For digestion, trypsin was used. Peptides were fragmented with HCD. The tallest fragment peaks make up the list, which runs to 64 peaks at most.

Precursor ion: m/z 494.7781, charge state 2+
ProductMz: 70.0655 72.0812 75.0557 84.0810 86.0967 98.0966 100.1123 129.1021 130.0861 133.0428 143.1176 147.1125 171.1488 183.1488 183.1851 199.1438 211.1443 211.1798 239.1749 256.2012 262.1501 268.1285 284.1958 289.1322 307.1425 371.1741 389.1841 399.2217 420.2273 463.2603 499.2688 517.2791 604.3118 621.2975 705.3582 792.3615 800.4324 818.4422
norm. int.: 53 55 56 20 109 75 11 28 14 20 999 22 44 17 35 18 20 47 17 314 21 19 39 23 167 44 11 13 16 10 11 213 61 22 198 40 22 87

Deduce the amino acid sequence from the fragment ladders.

Charge 2+ and m/z 494.7781 put the neutral mass of the precursor at 987.542 Da.

Stepping through the y ions from the C-terminus, beginning from water plus a proton (19.018):
y1 147.1125: +128.0947 = K
y2 307.1425: +160.0300 = C(+57.02)
y3 420.2273: +113.0848 = L/I
y4 517.2791: +97.0518 = P
y5 604.3118: +87.0327 = S
y6 705.3582: +101.0464 = T
y7 818.4422: +113.0840 = L/I
Remaining mass between the last y ion and MH+: 170.11 = L/I with the terminal +57.02

The matching sequence is (cam)-ILTSPLC(cam)K, which has a calculated mass of 987.542 Da. Note that the steps do not separate L from I.

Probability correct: 90%
Explained peaks: 143.12 a1, 256.20 a2, 517.28 y4, 705.36 y6, 307.14 y2, 86.10 Imm-L/I, 818.44 y7, 604.31 y5, 70.07 Imm-P, 371.17 internal PLC(cam), 284.20 b2, 129.10 y1-H2O, 289.13 y2-H2O, 147.11 y1, 800.43 y7-H2O, 133.04 Imm-C(cam), 84.08 Imm-K-NH3, 211.14 internal PL, 183.15 internal PL-CO, 420.23 y3, 130.09 y1-NH3, 399.22 internal LTSP, 499.27 y4-H2O